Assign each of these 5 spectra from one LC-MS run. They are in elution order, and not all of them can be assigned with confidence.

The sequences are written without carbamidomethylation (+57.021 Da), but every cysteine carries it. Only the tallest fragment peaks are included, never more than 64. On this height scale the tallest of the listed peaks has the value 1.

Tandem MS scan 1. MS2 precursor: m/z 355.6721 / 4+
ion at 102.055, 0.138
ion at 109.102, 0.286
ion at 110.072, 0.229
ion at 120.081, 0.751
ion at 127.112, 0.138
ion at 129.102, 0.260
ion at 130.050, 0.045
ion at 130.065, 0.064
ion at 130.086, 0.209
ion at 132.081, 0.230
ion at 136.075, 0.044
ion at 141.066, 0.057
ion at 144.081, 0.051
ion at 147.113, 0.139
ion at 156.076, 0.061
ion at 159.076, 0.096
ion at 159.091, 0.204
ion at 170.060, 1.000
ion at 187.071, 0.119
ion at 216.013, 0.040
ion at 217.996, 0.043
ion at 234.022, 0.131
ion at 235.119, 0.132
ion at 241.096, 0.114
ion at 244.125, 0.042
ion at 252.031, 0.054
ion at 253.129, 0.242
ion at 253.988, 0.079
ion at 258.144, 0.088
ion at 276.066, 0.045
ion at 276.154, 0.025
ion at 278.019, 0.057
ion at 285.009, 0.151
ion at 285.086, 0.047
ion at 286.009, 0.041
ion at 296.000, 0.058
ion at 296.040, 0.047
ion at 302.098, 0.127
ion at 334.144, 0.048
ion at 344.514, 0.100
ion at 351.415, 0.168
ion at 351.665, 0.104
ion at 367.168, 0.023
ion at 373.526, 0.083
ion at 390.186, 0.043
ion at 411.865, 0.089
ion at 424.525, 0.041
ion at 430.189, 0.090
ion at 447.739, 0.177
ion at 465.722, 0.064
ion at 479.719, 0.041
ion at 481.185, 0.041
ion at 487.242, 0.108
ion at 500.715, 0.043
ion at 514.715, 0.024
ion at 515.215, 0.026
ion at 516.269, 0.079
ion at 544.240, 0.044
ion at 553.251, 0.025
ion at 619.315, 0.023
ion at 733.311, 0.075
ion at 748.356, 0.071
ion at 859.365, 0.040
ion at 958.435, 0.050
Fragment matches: 102.055 -> immonium E | 110.072 -> immonium H | 120.081 -> immonium F | 129.102 -> y1-18 | 130.086 -> y1-17 | 147.113 -> y1 | 159.091 -> immonium W | 258.144 -> y2-18 | 276.154 -> y2 | 344.514 -> y8^3+ | 351.415 -> parent-17^4+ | 351.665 -> parent-17^4+ isotope | 373.526 -> y9^3+ | 411.865 -> y10^3+ | 447.739 -> y7^2+ | 479.719 -> b7^2+ | 514.715 -> b8-17^2+ | 515.215 -> b8-17^2+ isotope | 516.269 -> y8^2+
Putative peptide: WDSHFRESVEK (prob. 99%)
Calculated mass: 1418.6579 Da; Protein: MICOS complex subunit MIC60 (IMMT, Q16891); Protein's organism: Homo sapiens; Residues whose order the peaks leave open: F5-E7, S8-V9

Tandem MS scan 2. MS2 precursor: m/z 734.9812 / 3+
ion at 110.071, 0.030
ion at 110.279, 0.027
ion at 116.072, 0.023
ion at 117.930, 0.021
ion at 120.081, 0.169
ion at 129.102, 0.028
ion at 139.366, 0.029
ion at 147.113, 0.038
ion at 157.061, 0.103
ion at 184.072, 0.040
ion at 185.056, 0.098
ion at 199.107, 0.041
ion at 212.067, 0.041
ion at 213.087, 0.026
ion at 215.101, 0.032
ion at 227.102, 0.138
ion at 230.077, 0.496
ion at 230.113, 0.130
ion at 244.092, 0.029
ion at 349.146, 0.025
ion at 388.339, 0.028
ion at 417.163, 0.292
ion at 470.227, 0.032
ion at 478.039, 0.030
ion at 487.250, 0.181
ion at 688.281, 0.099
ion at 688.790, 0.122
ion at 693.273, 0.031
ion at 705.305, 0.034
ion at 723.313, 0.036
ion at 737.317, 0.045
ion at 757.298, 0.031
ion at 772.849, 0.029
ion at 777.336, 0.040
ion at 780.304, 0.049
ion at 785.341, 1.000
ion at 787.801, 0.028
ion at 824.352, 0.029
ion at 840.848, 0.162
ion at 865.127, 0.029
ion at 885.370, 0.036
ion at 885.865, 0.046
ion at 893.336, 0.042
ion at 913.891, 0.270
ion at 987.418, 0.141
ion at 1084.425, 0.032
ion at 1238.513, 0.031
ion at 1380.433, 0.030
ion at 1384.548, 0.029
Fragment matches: 110.071 -> immonium H | 120.081 -> immonium F | 129.102 -> y1-18 | 147.113 -> y1 | 199.107 -> int. EP-28 | 212.067 -> b2-18 | 227.102 -> int. EP | 230.077 -> b2 | 244.092 -> int. NE | 349.146 -> a3 | 470.227 -> y4-17 | 487.250 -> y4 | 688.281 -> y11^2+ | 785.341 -> y13^2+ | 840.848 -> y14-18^2+ | 885.370 -> y15^2+ | 885.865 -> y15^2+ isotope | 913.891 -> y16^2+ | 987.418 -> y17^2+ | 1238.513 -> y10
Putative peptide: NN(deam)FGAEPPHQNGECYPNEK (prob. 45%) / N(deam)NFGAEPPHQNGECYPNEK (prob. 30%) / NNFGAEPPHQNGECYPNEK with an M+1 precursor (prob. 15%)
Protein: Heat shock protein 105 kDa (HSPH1, Q92598); Protein's organism: Homo sapiens

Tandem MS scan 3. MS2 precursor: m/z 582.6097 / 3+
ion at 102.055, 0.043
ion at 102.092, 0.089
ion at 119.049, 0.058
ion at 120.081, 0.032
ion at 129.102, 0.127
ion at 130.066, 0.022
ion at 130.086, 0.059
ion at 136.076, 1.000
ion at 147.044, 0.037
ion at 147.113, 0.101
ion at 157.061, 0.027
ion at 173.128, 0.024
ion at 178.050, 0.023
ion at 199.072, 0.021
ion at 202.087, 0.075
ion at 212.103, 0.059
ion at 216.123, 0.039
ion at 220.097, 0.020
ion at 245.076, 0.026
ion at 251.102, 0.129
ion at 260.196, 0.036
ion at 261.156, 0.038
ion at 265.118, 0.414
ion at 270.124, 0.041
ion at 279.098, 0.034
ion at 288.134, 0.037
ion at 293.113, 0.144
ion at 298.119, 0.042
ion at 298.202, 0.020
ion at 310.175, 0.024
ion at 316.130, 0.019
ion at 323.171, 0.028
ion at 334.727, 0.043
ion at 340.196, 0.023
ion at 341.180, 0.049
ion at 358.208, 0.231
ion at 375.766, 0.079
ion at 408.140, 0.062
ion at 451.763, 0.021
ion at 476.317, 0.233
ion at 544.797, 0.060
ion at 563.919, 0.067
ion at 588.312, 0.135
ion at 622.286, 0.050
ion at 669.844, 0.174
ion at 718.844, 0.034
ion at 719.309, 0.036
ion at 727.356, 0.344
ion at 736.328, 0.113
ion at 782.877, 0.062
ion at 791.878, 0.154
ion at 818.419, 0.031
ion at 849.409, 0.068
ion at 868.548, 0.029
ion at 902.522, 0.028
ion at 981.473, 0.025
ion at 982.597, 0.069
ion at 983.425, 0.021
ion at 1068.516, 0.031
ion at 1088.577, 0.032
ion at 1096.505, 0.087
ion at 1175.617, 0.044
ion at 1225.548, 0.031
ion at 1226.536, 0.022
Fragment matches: 102.055 -> immonium E | 120.081 -> immonium F | 129.102 -> y1-18 | 130.086 -> y1-17 | 136.076 -> immonium Y | 147.113 -> y1 | 212.103 -> int. PN | 245.076 -> int. ED | 251.102 -> int. YS | 261.156 -> y2 | 265.118 -> a2 | 279.098 -> int. DY | 293.113 -> b2 | 340.196 -> y3-18 | 341.180 -> y3-17 | 358.208 -> y3 | 408.140 -> b3 | 451.763 -> y7^2+ | 544.797 -> y9^2+ | 588.312 -> y10^2+ | 669.844 -> y11^2+ | 718.844 -> y12-17^2+ | 727.356 -> y12^2+ | 782.877 -> y13-18^2+ | 791.878 -> y13^2+ | 902.522 -> y7 | 1088.577 -> y9 | 1175.617 -> y10
Putative peptide: YEDYSGEFRQLPNK (prob. 99%)
Calculated mass: 1744.8057 Da; Protein: Dedicator of cytokinesis protein 9 (DOCK9, Q9BZ29); Protein's organism: Homo sapiens; Residues whose order the peaks leave open: G6-E7, F8-L11

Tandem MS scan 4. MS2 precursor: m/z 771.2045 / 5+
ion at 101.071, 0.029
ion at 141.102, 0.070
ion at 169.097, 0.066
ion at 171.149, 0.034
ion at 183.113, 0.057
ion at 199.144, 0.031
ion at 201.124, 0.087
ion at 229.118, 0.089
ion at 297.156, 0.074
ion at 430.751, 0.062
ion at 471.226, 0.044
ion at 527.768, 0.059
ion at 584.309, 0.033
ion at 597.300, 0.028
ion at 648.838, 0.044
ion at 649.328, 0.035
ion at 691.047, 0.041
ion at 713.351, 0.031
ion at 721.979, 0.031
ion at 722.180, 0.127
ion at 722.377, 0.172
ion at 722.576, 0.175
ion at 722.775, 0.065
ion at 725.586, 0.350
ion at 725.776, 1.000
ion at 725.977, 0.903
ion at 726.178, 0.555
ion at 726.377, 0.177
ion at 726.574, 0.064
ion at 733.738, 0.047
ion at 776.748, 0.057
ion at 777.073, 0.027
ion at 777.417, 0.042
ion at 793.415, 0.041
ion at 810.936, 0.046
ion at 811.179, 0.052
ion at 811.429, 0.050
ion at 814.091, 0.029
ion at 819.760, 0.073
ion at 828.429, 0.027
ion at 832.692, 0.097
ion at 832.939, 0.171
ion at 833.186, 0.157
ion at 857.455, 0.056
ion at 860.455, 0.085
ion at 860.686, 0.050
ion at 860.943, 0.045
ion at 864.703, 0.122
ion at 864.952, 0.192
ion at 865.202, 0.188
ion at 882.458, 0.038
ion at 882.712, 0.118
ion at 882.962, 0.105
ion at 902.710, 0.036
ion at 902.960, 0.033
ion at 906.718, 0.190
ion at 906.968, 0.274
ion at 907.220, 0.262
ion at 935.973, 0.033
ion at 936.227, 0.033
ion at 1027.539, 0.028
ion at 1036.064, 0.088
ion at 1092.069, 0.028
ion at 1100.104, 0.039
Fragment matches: 101.071 -> immonium Q | 201.124 -> a2 | 229.118 -> b2 | 430.751 -> y7^2+ | 691.047 -> y18^3+ | 725.586 -> y32^5+ | 733.738 -> y19^3+ | 776.748 -> y20^3+ | 819.760 -> y21^3+ | 857.455 -> y22^3+ | 1036.064 -> y18^2+ | 1100.104 -> y19^2+
Putative peptide: LDPAQSASRENLLEEQGSIALRQEQIDNQTRITK (prob. 60%) / other (prob. 40%)

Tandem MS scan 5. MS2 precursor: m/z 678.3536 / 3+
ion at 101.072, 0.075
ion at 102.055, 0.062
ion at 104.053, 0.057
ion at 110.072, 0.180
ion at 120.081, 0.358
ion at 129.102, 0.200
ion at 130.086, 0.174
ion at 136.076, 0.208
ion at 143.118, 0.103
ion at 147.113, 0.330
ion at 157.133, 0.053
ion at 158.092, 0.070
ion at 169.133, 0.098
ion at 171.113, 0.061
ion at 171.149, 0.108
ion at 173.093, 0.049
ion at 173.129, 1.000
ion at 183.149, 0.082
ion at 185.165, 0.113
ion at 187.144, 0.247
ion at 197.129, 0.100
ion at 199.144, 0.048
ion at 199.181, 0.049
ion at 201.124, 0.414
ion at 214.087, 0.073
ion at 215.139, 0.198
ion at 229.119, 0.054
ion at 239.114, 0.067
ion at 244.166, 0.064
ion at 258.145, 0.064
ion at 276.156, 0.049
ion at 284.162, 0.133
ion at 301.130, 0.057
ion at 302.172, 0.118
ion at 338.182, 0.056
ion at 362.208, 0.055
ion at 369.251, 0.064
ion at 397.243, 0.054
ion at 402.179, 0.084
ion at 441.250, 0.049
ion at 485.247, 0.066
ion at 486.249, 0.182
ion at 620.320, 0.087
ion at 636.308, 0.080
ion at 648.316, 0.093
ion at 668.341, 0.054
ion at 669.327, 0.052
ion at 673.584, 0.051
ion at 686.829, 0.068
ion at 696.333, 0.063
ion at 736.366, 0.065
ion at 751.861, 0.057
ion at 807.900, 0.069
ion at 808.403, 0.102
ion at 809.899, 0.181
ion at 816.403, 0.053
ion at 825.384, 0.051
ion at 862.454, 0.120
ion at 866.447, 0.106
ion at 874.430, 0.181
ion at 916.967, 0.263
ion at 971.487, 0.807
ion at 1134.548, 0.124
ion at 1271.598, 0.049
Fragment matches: 102.055 -> immonium E | 110.072 -> immonium H | 120.081 -> immonium F | 129.102 -> y1-18 | 130.086 -> y1-17 | 136.076 -> immonium Y | 147.113 -> y1 | 169.133 -> int. PV-28 | 173.129 -> a2 | 187.144 -> int. LT-28 | 197.129 -> int. PV | 201.124 -> b2 | 215.139 -> int. LT | 239.114 -> int. TH | 258.145 -> y2-18 | 276.156 -> y2 | 284.162 -> b3-18 | 301.130 -> int. HY | 302.172 -> b3 | 338.182 -> int. VTH | 362.208 -> int. TLF | 397.243 -> b4-18 | 402.179 -> int. THY | 441.250 -> b8-18^2+ | 486.249 -> y8^2+ | 636.308 -> y10^2+ | 686.829 -> y11^2+ | 736.366 -> y12^2+ | 809.899 -> y13^2+ | 866.447 -> y14^2+ | 874.430 -> y7 | 916.967 -> y15^2+ | 971.487 -> y8 | 1134.548 -> y9 | 1271.598 -> y10
Putative peptide: SLTLFVTHYPPVCELEK (prob. 99%)
Calculated mass: 2032.0339 Da; Protein: DNA mismatch repair protein Msh3 (MSH3, P20585); Protein's organism: Homo sapiens; Residues whose order the peaks leave open: S1-L2, P11-L15

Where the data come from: Taxonomy: Homo sapiens. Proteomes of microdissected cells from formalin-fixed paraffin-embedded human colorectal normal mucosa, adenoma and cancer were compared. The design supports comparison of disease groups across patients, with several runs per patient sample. The sample: material: colorectal tissue, microdissected cells (FFPE); clinical group: cancer. enzyme=trypsin. Ion dissociation was performed by HCD.